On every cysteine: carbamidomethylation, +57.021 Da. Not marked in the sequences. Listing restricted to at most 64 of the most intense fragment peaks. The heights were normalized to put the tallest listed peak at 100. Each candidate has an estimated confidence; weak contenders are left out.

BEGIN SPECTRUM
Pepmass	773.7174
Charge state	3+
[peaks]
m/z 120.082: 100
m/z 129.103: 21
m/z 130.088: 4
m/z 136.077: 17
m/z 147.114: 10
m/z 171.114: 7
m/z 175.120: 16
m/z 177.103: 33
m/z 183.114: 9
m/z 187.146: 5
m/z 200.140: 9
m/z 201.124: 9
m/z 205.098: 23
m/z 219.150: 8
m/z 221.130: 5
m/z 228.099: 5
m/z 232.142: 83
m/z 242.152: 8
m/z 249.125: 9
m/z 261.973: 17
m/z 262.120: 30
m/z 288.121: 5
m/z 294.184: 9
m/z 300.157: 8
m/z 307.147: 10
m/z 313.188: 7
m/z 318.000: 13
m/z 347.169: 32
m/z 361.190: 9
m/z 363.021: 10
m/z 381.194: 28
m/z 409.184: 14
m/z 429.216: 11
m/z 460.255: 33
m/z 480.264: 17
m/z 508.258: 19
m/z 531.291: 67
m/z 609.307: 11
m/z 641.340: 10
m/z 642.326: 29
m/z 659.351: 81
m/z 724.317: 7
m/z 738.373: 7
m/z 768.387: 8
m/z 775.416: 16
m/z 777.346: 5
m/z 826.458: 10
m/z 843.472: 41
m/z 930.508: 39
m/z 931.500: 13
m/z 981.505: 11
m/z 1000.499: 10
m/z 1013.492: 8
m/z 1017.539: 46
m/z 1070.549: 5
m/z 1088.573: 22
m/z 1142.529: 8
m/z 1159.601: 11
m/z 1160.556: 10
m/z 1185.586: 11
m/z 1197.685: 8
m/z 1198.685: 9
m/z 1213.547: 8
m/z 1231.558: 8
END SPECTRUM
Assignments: y1 +R at 175.120, y2 +G at 232.142, y3 +D at 347.169, y4 +L at 460.255, y5 +A at 531.291, y6 +Q at 659.351, y8 +AI at 843.472, y9 +S at 930.508, y10 +S at 1017.539, y11 +A at 1088.573, b2 +GF at 205.098, b3 +G at 262.120, b5 +FV at 508.258, b6 +T at 609.307, b12 at 1231.558, y6-H2O at 641.340, y6-NH3 at 642.326, b11-H2O at 1142.529, a2 at 177.103, a5 at 480.264, int(VT-H2O) at 183.114, int(VT) at 201.124, int(TF-CO) at 221.130, int(IQ) at 242.152, int(TF) at 249.125, int(SEA) at 288.121, int(ALD) at 300.157, int(AIQ) at 313.188, imm. F at 120.082
Interpretation: GFGFVTFTSSEAASSAIQALDGR
Confidence: 99%
PTMs: none
Molecular formula: C102H155N27O35
Theoretical neutral mass: 2318.1179 Da
Precursor mass error: +5.4 ppm
Matched intensity: 69%
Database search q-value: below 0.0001
Residues whose order the peaks leave open: G1-F2, F4-V5, F7-A12, A16-I17

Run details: Organism of origin: Arabidopsis thaliana. Recorded for this sample: strain: Col-0; genotype: wild type; material: seedlings (cotyledons); treatment: lincomycin; time: 6 days after sowing; extract: soluble protein fraction. The digesting enzyme was trypsin. Analysis was carried out on Q Exactive.